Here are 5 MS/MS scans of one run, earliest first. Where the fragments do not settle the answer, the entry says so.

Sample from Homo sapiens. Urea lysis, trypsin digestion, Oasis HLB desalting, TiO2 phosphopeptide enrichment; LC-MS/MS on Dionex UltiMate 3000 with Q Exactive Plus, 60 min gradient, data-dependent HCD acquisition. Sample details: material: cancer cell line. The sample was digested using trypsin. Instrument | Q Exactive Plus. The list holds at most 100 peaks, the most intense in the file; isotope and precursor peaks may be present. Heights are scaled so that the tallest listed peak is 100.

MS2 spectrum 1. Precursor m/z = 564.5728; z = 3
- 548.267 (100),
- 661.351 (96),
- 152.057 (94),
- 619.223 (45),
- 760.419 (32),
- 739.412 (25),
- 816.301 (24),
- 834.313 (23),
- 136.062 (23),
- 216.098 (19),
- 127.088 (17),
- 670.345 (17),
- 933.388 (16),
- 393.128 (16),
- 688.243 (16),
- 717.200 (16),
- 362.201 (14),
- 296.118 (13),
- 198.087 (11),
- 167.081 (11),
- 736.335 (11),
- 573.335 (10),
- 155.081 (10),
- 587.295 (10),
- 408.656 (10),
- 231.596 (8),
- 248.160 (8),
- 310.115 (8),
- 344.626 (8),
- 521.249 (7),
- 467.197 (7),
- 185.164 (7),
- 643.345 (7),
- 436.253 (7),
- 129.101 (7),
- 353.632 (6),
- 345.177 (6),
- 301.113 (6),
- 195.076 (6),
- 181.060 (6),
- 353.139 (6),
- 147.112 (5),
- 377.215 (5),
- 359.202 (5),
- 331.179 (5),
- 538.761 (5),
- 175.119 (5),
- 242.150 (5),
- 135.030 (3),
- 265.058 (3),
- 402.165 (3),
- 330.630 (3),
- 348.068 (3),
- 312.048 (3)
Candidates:
1. S(ph)RS(ph)PESQVIGENTK - 99%
Formula: C62H108N20O31P2; Taxon: Homo sapiens; Measured neutral mass: 1690.697 Da
Fragment ions: 129.101 y1-H2O; 147.112 y1; 198.087 int. SQ-H2O; 216.098 int. SQ; 248.160 y2; 265.058 int. S(ph)P; 301.113 int. GEN; 310.115 b5-H3PO4^2; 331.179 y6^2; 345.177 y3-NH3; 353.632 b6-H3PO4^2; 362.201 y3; 393.128 b3-H3PO4; 402.165 int. GENT; 467.197 b8-H3PO4^2; 548.267 y5; 619.223 b5-H3PO4; 643.345 y6-H2O; 661.351 y6; 717.200 b5; 760.419 y7; 834.313 b7-H3PO4; 933.388 b8-H3PO4

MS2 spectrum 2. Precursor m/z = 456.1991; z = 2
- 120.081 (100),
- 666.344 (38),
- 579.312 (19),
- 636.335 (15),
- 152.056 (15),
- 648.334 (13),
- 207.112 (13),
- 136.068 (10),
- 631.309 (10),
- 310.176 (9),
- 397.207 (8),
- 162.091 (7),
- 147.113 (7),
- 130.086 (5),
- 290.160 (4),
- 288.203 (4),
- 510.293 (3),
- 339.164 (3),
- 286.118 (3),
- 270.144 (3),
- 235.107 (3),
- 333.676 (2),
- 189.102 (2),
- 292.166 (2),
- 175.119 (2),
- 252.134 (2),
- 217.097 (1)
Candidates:
1. FSS(ph)LSYK - 99%
Formula: C39H59N8O15P; Taxon: Homo sapiens; Measured neutral mass: 910.384 Da
Fragment ions: 120.081 imm(F); 130.086 y1-NH3; 147.113 y1; 207.112 a2; 217.097 b2-H2O; 235.107 b2; 290.160 y5-H3PO4^2; 292.166 y2-H2O; 310.176 y2; 333.676 y6-H3PO4^2; 397.207 y3; 510.293 y4; 579.312 y5-H3PO4; 666.344 y6-H3PO4

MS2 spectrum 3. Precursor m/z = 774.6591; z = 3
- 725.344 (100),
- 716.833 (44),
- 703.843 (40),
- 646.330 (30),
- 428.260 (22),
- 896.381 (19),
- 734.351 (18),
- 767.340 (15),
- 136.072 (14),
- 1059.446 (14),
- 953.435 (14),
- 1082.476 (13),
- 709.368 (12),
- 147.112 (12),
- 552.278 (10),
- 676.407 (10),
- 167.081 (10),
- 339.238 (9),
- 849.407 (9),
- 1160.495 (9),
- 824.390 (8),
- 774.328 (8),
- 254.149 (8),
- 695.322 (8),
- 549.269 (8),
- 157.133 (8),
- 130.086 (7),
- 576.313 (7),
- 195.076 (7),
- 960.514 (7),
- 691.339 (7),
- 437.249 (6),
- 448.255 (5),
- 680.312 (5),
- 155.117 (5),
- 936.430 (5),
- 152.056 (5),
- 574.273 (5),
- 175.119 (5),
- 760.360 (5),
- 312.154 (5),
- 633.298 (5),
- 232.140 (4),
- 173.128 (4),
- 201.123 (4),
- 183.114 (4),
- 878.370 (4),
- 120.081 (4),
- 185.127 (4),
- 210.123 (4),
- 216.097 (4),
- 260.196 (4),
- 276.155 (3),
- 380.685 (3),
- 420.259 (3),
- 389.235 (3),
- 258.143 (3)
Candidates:
1. AS(ph)PPLQDSASQTYESMC(cam)LEK - 95%
Formula: C93H149N24O39PS2; Taxon: Homo sapiens; Measured neutral mass: 2320.955 Da
Fragment ions: 130.086 y1-NH3; 147.112 y1; 258.143 y2-H2O; 276.155 y2; 389.235 y3; 448.255 b5-H3PO4; 549.269 y4; 576.313 b6-H3PO4; 680.312 y5; 691.339 b7-H3PO4; 767.340 y6; 849.407 b9-H3PO4; 878.370 y7-H2O; 896.381 y7; 936.430 b10-H3PO4; 1059.446 y8; 1160.495 y9

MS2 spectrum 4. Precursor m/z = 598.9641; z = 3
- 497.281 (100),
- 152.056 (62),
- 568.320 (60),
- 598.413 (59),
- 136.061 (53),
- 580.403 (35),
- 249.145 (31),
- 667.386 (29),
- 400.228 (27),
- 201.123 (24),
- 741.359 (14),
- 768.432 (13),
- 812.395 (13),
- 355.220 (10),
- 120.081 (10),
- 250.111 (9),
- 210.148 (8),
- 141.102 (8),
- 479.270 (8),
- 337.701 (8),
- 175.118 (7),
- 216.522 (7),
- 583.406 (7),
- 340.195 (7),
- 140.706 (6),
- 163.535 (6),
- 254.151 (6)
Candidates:
1. SS(ph)GPTSLFAVTVAPPGAR - 25%
2. SSGPTS(ph)LFAVTVAPPGAR - 25%
3. S(ph)SGPTSLFAVTVAPPGAR - 25%
4. SSGPT(ph)SLFAVTVAPPGAR - 15%
Localization is not certain.
Taxon: Homo sapiens; Measured neutral mass: 1793.870 Da
Fragment ions under the best match: 120.081 imm(F); 175.118 y1; 201.123 int. SL; 249.145 y5^2; 400.228 y4; 497.281 y5; 568.320 y6; 667.386 y7; 768.432 y8

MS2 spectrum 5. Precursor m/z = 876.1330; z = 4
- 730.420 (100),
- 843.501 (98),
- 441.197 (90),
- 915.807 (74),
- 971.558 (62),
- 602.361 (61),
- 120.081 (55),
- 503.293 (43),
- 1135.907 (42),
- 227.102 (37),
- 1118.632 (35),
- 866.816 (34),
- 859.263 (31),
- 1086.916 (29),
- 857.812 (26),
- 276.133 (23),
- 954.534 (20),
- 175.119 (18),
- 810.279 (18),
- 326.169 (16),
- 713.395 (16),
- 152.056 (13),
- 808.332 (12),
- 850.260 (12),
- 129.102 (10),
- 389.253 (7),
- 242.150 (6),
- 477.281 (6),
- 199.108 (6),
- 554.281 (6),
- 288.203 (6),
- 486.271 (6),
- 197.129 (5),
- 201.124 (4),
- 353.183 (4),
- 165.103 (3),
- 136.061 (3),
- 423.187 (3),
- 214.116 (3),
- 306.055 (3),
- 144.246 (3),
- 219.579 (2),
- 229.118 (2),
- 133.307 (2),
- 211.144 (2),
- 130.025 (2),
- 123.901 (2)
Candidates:
1. KTS(ph)DDGGDS(ph)PEHDTDIPEVDLFQLQVNTLR - 40%
2. KT(ph)SDDGGDS(ph)PEHDTDIPEVDLFQLQVNTLR - 30%
3. KTSDDGGDS(ph)PEHDT(ph)DIPEVDLFQLQVNTLR - 5%
4. something else - 25%
Localization is not certain.
Measured neutral mass: 3500.503 Da
Fragment ions under the best match: 120.081 imm(F); 175.119 y1; 199.108 int. PE-CO; 201.124 int. DI-CO; 211.144 int. IP; 214.116 int. VN; 227.102 int. PE; 229.118 int. DI; 242.150 int. QL; 276.133 int. FQ; 288.203 y2; 326.169 int. DIP; 389.253 y3; 441.197 int. PEVD; 477.281 y8-H2O^2; 486.271 y4-NH3; 503.293 y4; 554.281 int. PEVDL; 602.361 y5; 713.395 y6-NH3; 730.420 y6; 810.279 b15-H3PO4^2; 843.501 y7; 850.260 b15-H2O^2; 859.263 b15^2; 866.816 b16-H3PO4^2; 915.807 b16^2; 954.534 y8-NH3; 971.558 y8; 1086.916 b20-H3PO4^2; 1118.632 y9; 1135.907 b20^2